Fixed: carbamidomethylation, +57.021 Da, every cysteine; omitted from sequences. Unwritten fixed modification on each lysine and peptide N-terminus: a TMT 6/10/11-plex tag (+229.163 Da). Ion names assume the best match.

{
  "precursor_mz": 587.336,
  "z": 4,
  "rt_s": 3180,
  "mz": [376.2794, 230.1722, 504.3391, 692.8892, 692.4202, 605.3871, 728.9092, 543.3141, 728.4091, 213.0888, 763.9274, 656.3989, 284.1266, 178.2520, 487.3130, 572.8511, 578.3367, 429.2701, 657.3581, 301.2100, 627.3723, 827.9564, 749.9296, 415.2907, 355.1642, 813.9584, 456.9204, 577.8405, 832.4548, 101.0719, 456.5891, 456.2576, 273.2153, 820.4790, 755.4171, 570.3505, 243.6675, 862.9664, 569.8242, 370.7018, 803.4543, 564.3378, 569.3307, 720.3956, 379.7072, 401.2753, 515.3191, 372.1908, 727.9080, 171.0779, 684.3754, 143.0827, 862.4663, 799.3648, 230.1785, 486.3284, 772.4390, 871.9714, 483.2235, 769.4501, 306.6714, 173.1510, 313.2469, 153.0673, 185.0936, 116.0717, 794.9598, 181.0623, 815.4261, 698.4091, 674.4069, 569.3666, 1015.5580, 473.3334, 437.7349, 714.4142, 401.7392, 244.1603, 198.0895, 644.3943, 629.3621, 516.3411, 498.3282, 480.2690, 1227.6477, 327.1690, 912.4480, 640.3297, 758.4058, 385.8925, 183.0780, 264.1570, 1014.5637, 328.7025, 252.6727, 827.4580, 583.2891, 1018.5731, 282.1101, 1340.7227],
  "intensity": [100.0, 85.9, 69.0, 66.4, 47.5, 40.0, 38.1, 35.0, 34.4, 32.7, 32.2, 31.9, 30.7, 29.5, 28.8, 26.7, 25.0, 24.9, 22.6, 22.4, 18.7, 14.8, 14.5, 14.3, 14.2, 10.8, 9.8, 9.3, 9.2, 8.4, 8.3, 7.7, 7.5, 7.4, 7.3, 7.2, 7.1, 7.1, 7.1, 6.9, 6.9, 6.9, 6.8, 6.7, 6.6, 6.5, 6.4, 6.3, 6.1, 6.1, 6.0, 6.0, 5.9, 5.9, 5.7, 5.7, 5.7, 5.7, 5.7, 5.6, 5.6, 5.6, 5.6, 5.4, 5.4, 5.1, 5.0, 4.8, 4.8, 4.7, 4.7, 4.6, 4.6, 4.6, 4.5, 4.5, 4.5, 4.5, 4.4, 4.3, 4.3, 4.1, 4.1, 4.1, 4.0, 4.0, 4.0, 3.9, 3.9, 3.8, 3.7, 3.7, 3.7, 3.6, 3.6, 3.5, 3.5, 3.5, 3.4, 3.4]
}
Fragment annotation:
m/z 376.28: y1
m/z 504.34: y2
m/z 252.67: y2(2+)
m/z 605.39: y3
m/z 692.42: y4
m/z 820.48: y5
m/z 794.96: y11(2+)
m/z 480.27: y14(4+)
m/z 301.21: b1
m/z 429.27: b2
m/z 543.31: b3
m/z 657.36: b4
m/z 758.41: b5
m/z 815.43: b6
m/z 692.89: b9(2+)
m/z 728.41: b10(2+)
m/z 763.93: b11(2+)
m/z 827.96: b12(2+)
m/z 486.33: y2-18
m/z 487.31: y2-17
m/z 244.16: y2-17(2+)
m/z 674.41: y4-18
m/z 803.45: y5-17
m/z 401.74: y5-18(2+)
m/z 1014.56: y15-18(2+)
m/z 640.33: b4-17
m/z 577.84: b7-18(2+)
m/z 578.34: b7-17(2+)
m/z 684.38: b9-17(2+)
m/z 755.42: b11-17(2+)
m/z 862.47: b13-18(2+)
m/z 862.97: b13-17(2+)
m/z 273.22: a1
m/z 401.28: a2
m/z 515.32: a3
m/z 629.36: a4
m/z 143.08: int AA
m/z 185.09: int PD-28
m/z 213.09: int PD
m/z 284.13: int PDA
m/z 355.16: int PDAA
m/z 415.29: int GK
m/z 483.22: int PDAAQ
m/z 498.33: int TGK-18
m/z 516.34: int TGK
m/z 570.35: int KPD
m/z 627.37: int GKPD
m/z 101.07: imm. Q
m/z 230.17: cleaved tag
m/z 728.91: b10(2+) 13C
Sequence: AQNNTGKPDAAQSTQK (confident, 99%)
Modified residues: only the fixed ones | Chemical formula: C90[13C]12H171N26[15N]3O33 | Theoretical neutral mass: 2345.2908 Da | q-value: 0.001 | Protein match: 60 kDa inner membrane insertion protein (Dhaf_4959, B8G0L5) | Species: Desulfitobacterium hafniense | Precursor neutral mass: 2345.315 Da | Order taken from the database: K7-D9

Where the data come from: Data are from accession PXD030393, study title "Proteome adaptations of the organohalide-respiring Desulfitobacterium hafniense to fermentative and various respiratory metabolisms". Species: Desulfitobacterium hafniense DCB-2. Sample conditions: strain: DCB-2; material: cells; extract: OFF-Gel peptide fraction; fraction: 11. Digestion: trypsin. Setup: Orbitrap Fusion Lumos, HCD.